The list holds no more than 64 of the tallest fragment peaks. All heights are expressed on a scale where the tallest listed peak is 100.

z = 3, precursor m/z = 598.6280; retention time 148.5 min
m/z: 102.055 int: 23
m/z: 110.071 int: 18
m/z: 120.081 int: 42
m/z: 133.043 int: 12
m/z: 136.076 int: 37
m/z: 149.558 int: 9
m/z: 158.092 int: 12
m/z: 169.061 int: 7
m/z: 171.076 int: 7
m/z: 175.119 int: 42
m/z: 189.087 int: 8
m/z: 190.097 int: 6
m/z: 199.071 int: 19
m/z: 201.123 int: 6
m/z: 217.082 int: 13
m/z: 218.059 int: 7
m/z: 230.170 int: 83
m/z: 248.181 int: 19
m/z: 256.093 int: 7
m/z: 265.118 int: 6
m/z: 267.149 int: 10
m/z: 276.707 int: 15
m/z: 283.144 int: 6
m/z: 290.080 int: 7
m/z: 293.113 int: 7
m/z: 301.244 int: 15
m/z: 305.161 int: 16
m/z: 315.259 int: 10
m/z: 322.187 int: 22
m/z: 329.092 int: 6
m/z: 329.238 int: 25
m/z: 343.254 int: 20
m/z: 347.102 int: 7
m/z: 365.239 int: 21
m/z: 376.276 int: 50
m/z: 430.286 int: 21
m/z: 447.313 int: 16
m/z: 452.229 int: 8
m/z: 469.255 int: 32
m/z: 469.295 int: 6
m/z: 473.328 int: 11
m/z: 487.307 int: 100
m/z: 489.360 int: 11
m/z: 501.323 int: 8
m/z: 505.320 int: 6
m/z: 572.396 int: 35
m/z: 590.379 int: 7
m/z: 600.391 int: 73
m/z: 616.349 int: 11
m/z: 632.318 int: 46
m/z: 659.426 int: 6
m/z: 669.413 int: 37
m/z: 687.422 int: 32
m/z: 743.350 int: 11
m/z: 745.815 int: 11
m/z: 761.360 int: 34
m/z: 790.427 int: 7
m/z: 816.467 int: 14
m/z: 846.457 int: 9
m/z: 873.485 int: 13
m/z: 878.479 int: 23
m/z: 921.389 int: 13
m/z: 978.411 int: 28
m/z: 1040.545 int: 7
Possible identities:
1. [+229.1629]-VTGLSEGC[+57.0215]EYFFR - very strong, 99%
PTMs: a TMT 6/10/11-plex tag on the N-terminus and carbamidomethylation on C8; Chemical formula: C78[13C]4H121N18[15N]O24S; Calculated monoisotopic mass: 1792.8657 Da; Mass error: -2.0 ppm; Intensity explained: 74%; Backbone bonds with an ion: 12 of 12; Neutral mass: 1792.862 Da; Residues the ladder does not order: none
Identified fragments: 175.119 (y1), 322.187 (y2), 469.255 (y3), 632.318 (y4), 761.360 (y5), 921.389 (y6), 978.411 (y7), 329.238 (b1), 430.286 (b2), 487.307 (b3), 600.391 (b4), 687.422 (b5), 816.467 (b6), 873.485 (b7), 158.092 (y1-NH3), 305.161 (y2-NH3), 452.229 (y3-NH3), 743.350 (y5-H2O), 469.295 (b3-H2O), 669.413 (b5-H2O), 301.244 (a1), 572.396 (a4), 659.426 (a5), 189.087 (int SE-CO), 199.071 (int SE-H2O), 201.123 (int LS), 217.082 (int SE), 218.059 (int GC[+57.0215]), 265.118 (int EY-CO), 290.080 (int C[+57.0215]E), 293.113 (int EY), 329.092 (int EGC[+57.0215]-H2O), 347.102 (int EGC[+57.0215]), 102.055 (Imm-E), 120.081 (Imm-F), 133.043 (Imm-C(cam)), 136.076 (Imm-Y), 230.170 (cleaved tag)

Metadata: The sample was sourced from Sus scrofa domesticus. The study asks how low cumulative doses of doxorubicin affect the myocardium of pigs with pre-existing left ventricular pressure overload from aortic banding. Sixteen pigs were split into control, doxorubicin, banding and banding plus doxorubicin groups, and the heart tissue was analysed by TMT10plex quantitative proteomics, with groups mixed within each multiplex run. Experimental condition: strain: Large White; material: myocardial tissue. Proteolysis was carried out with trypsin. Fragmentation: HCD; instrument: Orbitrap Fusion.